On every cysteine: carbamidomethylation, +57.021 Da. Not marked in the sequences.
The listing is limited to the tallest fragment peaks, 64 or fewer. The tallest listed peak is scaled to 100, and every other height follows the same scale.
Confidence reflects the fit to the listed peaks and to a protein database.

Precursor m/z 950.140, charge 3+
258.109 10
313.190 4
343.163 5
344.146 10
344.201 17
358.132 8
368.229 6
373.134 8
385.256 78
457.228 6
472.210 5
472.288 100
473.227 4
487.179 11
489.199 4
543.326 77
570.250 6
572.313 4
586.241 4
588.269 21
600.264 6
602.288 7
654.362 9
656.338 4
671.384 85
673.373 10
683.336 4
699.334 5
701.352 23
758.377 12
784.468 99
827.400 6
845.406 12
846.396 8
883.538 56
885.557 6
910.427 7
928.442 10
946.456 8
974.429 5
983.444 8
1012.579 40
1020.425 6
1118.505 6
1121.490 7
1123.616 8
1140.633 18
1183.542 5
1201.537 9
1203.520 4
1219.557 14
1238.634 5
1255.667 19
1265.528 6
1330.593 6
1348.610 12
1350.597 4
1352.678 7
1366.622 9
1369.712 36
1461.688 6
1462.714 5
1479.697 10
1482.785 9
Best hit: MLVEDLGSTN(deam)GTFLNDQEVLQASPLR
Confidence in the match: highly likely
Molecular formula: C122H198N32O44S
Calculated mass: 2847.3960 Da
Intensity explained: 85%
Backbone bonds with an ion: 19 of 25
Protein match: diguanylate cyclase (MXAN_1525, Q1DC46)
Position in protein: 137-162
Organism: Myxococcus xanthus
Neutral mass: 2847.398 Da
Order taken from the database: M1-V3, E4-D5, N10-G11, P24-R26
Fragment annotation: [(385.256, "y3 +PLR"), (472.288, "y4 +S"), (543.326, "y5 +A"), (671.384, "y6 +Q"), (784.468, "y7 +L"), (883.538, "y8 +V"), (1012.579, "y9 +E"), (1140.633, "y10 +Q"), (1255.667, "y11 +D"), (1369.712, "y12 +N"), (1482.785, "y13 +L"), (344.201, "b3 +MLV"), (588.269, "b5 +ED"), (701.352, "b6 +L"), (758.377, "b7 +G"), (845.406, "b8 +S"), (946.456, "b9 +T"), (1118.505, "b11 +N(deam)G"), (1219.557, "b12 +T"), (1366.622, "b13 +F"), (1479.697, "b14 +L"), (368.229, "y3-NH3"), (654.362, "y6-NH3"), (1123.616, "y10-NH3"), (1238.634, "y11-NH3"), (1352.678, "y12-NH3"), (827.400, "b8-H2O"), (928.442, "b9-H2O"), (1201.537, "b12-H2O"), (1348.610, "b13-H2O"), (1461.688, "b14-H2O"), (258.109, "internal QE"), (313.190, "internal LQA"), (343.163, "internal LND"), (344.146, "internal VED"), (373.134, "internal DQE"), (457.228, "internal LVED"), (487.179, "internal NDQE")]

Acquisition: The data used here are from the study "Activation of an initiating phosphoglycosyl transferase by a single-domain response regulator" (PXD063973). Sample species: Myxococcus xanthus DK 1622. Conditions of this sample: strain: DK1622 background; material: cells. The protease used was trypsin. Fragmentation by HCD; spectra measured on Orbitrap Exploris 480.